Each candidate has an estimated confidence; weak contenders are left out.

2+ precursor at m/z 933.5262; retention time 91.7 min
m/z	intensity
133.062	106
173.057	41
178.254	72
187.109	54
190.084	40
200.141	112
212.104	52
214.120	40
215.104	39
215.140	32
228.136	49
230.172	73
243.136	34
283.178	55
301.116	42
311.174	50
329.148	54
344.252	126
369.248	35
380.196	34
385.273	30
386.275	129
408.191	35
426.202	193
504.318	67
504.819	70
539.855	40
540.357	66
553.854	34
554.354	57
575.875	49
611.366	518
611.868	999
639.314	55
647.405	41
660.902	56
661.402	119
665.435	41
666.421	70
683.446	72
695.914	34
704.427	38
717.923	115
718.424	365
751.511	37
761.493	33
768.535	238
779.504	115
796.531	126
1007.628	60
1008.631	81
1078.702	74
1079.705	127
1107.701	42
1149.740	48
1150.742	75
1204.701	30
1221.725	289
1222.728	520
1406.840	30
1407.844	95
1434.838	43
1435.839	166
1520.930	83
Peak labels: {"133.062": "y1", "173.057": "y2-NH3", "190.084": "y2", "212.104": "int PGG", "214.120": "int GGV", "230.172": "tag ion", "301.116": "y3-H2O", "311.174": "int PGGV", "329.148": "int DVN", "386.275": "b1", "426.202": "int PGGVD", "504.318": "b8²⁺", "504.819": "b8²⁺ M+1", "553.854": "b9²⁺", "611.366": "b10²⁺", "660.902": "b11²⁺", "665.435": "b4-H2O", "666.421": "b4-NH3", "683.446": "b4", "717.923": "b12²⁺", "768.535": "a5", "779.504": "b5-NH3", "796.531": "b5", "1007.628": "b8", "1204.701": "b10-NH3", "1221.725": "b10", "1406.840": "a12", "1434.838": "b12"}
Candidate: [TMT6plex]-RPISIPGGVDVNIEGN (prob. 99%)
Elemental formula: C78[13C]4H137N22[15N]O26 | Error: +9.0 ppm | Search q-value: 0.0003 | Protein: Large ribosomal subunit protein uL6 (rplF, B8G1Y1) | Residues: 7-22 | Taxon: Desulfitobacterium hafniense | Observed mass: 1865.038 Da | Peptide ends: one end was not made by the enzyme | Order not shown by the fragments: P2-S4, P6-G8, I13-E14

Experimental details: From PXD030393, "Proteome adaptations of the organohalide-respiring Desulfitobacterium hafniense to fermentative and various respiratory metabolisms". Sampled organism(s): Desulfitobacterium hafniense DCB-2. Digestion was done with trypsin. MS instrument: Orbitrap Fusion Lumos | fragmentation: HCD.